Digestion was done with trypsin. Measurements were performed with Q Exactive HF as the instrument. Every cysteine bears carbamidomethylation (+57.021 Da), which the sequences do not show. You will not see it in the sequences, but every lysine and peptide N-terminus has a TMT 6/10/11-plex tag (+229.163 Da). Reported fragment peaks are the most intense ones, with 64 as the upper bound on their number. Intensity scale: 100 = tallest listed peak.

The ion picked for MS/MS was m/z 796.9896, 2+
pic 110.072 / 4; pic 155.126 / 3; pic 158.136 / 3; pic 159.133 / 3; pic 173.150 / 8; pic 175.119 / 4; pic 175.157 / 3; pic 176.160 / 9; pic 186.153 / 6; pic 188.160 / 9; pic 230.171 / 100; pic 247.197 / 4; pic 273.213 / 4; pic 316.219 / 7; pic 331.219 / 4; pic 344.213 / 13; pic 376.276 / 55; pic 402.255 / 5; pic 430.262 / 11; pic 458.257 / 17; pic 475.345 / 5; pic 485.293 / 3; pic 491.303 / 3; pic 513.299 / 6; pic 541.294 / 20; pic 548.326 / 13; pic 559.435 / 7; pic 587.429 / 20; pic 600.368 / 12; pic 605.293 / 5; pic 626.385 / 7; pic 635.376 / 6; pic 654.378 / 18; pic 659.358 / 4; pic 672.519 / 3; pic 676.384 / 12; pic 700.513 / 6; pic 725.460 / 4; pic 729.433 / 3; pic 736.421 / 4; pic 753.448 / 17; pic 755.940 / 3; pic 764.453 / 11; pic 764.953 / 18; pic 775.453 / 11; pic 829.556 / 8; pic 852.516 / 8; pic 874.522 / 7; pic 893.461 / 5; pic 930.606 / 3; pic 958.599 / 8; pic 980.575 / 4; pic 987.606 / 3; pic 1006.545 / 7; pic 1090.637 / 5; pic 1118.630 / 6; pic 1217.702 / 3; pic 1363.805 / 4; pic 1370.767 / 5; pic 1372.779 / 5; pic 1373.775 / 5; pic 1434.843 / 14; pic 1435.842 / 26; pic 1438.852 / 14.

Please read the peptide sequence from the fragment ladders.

The precursor m/z of 796.9896 at charge 2+ translates to a neutral mass of 1591.965 Da.

y series, read from the C-terminus, beginning at water plus a proton (19.018):
y1 376.276: +357.258 = K(+229.16)
y2 475.345: +99.069 = V
y3 635.376: +160.031 = C(+57.02)
y5 893.461: +258.085 = tentatively E + E
y6 1006.545: +113.084 = L/I
MH+ exceeds the last y ion by 586.43, corresponding to K(+229.16) with the terminal +229.16

b series, read from the N-terminus, beginning at a proton (1.007):
b1 587.429: +586.422 = K(+229.16) with the terminal +229.16
b2 700.513: +113.084 = L/I
b3 829.556: +129.043 = E
b4 958.599: +129.043 = E
b5 1118.630: +160.031 = C(+57.02)
b6 1217.702: +99.072 = V
Subtracting water and the last b ion from MH+: 357.26 = K(+229.16)

Record: peptide KIEECVK, matched; mass 1591.958 Da, calculated. Caveat: nothing in these steps tells L from I.

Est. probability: 99%
Peak assignments: intact tag at 230.17; y1 at 376.28; y2 at 475.35; a1 at 559.44; b1 at 587.43; y3 at 635.38; a2 at 672.52; b2 at 700.51; b3 at 829.56; y5 at 893.46; a4 at 930.61; b4 at 958.60; y6 at 1006.55; a5 at 1090.64; b5 at 1118.63; b6 at 1217.70
Likely interfering peptide: NNM(+15.99)IVVQGDK [z=2] - b2 at 458.26; y2 at 491.30; y3 at 548.33; b3 at 605.29; y4 at 676.38; y5 at 775.45; y6 at 874.52; y7 at 987.61